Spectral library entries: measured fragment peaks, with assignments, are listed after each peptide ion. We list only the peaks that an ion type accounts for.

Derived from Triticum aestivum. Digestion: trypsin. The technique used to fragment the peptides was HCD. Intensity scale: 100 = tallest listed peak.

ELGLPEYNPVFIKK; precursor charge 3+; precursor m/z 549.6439
120.081 , 100 Imm-F
129.103 , 73 y1-H2O
130.087 , 18 y1-NH3
136.076 , 67 Imm-Y
147.113 , 36 y1
215.140 , 63 a2
225.124 , 29 b2-H2O
243.135 , 12 b2
275.208 , 21 y2
284.199 , 11 int(LGL)
300.156 , 25 b3
344.198 , 19 int(PVF)
390.168 , 12 int(PEY)
504.212 , 21 int(PEYN)
535.363 , 24 y4
617.846 , 30 y10(2+)
731.484 , 40 y6
1008.588 , 31 y8
1137.641 , 14 y9
Estimated probability: 0.99

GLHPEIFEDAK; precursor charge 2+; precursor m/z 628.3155
110.071 , 100 Imm-H
120.081 , 25 Imm-F
129.102 , 30 y1-H2O
130.087 , 14 y1-NH3
143.118 , 7 a2
147.113 , 24 y1
199.108 , 4 int(PE-CO)
200.140 , 13 y2-H2O
201.124 , 5 y2-NH3
218.151 , 29 y2
227.103 , 15 int(PE)
233.165 , 2 int(IF-CO)
235.120 , 6 int(HP)
249.124 , 8 int(FE-CO)
261.161 , 2 int(IF)
277.119 , 6 int(FE)
280.176 , 2 a3
290.162 , 35 b3-H2O
308.172 , 32 b3
333.178 , 7 y3
340.188 , 10 int(PEI)
392.147 , 3 int(FED)
462.220 , 6 y4
474.736 , 2 y8(2+)
487.258 , 4 int(PEIF)
505.231 , 2 int(IFED)
534.265 , 6 b5
543.268 , 7 y9(2+)
609.287 , 10 y5
616.298 , 6 int(PEIFE)
647.355 , 4 b6
722.373 , 7 y6
731.325 , 14 int(PEIFED)
794.415 , 3 b7
851.408 , 6 y7
923.458 , 2 b8
930.456 , 3 y8-H2O
948.469 , 46 y8
1038.489 , 7 b9
1109.531 , 2 b10
Estimated probability: 0.99

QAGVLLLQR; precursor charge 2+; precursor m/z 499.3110
112.087 , 14 Imm-R-NH3
158.092 , 14 y1-NH3
172.108 , 24 a2
175.119 , 100 y1
182.093 , 27 b2-H2O
183.077 , 12 b2-NH3
200.103 , 14 b2
239.115 , 9 b3-H2O
270.183 , 9 int(GVL)
286.152 , 14 y2-NH3
303.178 , 13 y2
338.184 , 16 b4-H2O
339.167 , 26 b4-NH3
399.239 , 9 y3-NH3
416.262 , 37 y3
490.309 , 40 parent-H2O(2+)
529.346 , 53 y4
642.431 , 93 y5
741.502 , 12 y6
798.523 , 79 y7
869.557 , 21 y8
Estimated probability: 0.99